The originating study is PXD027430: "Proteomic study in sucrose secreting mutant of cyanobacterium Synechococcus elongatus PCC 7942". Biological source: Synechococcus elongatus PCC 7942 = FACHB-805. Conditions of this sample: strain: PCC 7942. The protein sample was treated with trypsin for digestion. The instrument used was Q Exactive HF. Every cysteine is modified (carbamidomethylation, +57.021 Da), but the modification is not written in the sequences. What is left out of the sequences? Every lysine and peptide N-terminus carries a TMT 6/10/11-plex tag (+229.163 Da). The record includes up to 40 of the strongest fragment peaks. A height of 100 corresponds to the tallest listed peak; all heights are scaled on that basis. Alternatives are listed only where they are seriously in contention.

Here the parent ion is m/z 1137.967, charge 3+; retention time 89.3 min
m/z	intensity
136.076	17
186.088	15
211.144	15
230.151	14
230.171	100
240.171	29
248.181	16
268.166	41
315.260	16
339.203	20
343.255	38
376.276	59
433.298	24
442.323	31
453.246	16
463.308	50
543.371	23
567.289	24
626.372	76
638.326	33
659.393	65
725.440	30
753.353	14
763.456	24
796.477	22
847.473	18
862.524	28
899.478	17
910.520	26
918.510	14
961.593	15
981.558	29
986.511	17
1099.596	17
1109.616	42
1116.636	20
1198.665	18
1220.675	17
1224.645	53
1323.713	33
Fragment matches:
376.276 y1
343.255 b1
442.323 b2
543.371 b3
763.456 b5
862.524 b6
961.593 b7
1220.675 b10
315.260 a1
1116.636 precursor-CH4SO+++
136.076 immonium Y
230.171 tag ion
Putative IDs:
1. LVTYGVVSGDITPIEEIGIVGVREM(ox)YK [90%]
Elemental formula: C149[13C]8H257N33[15N]2O46S
Share of listed intensity explained: 33%
Cleavages seen: 8 of 26
Protein match: Allophycocyanin alpha chain (apcA, P06112)
Species: Synechococcus sp.
Residues whose order the peaks leave open: Y4-G5, S8-D10, I11-Y26